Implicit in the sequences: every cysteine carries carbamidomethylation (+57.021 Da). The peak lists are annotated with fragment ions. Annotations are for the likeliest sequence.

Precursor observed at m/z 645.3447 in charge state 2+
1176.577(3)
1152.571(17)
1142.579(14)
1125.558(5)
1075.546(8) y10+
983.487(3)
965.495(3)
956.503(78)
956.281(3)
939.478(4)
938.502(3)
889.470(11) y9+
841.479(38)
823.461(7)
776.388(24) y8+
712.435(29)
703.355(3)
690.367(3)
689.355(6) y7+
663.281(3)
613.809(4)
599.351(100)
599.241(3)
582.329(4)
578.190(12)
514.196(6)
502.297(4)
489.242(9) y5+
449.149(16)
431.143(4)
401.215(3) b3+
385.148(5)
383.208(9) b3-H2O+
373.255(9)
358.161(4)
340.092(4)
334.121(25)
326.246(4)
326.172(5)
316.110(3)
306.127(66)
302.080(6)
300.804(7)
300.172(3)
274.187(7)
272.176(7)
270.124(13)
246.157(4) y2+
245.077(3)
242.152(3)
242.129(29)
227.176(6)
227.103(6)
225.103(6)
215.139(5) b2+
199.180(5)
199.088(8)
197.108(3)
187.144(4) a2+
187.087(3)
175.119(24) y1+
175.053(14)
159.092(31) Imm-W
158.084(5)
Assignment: ITWISSLGGEAR
Match confidence: confident
Modifications: none | Chemical formula: C57H92N16O18 | Calculated monoisotopic mass: 1288.6776 Da | Precursor error: -2.1 ppm | Intensity explained: 18% | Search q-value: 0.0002 | Source protein: Nectin cell adhesion molecule 2 (Nectin2, Q5FVC5) | Residues: 185-196 | Organism: Rattus norvegicus | Order not shown by the fragments: I1-T2, S6-L7, G8-E10
Further peaks fit a co-eluting peptide: M[Oxidation]WDELPEVVR/2 at m/z 645.31, with 274.187: y2+, 334.121: b2+, 373.255: y3+, 449.149: b3+, 502.297: y4+, 578.190: b4+, 599.351: y5+, 712.435: y6+, 841.479: y7+, 956.503: y8+, 1142.579: y9+

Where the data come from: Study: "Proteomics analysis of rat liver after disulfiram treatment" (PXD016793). The sample comes from Rattus norvegicus. Recorded for this sample: strain: Sprague-Dawley; material: liver; treatment: disulfiram; dose: 100 mg/kg body weight; medium: standard diet; time: 12 weeks. Digested with trypsin. Spectra from Q Exactive, fragmentation method HCD.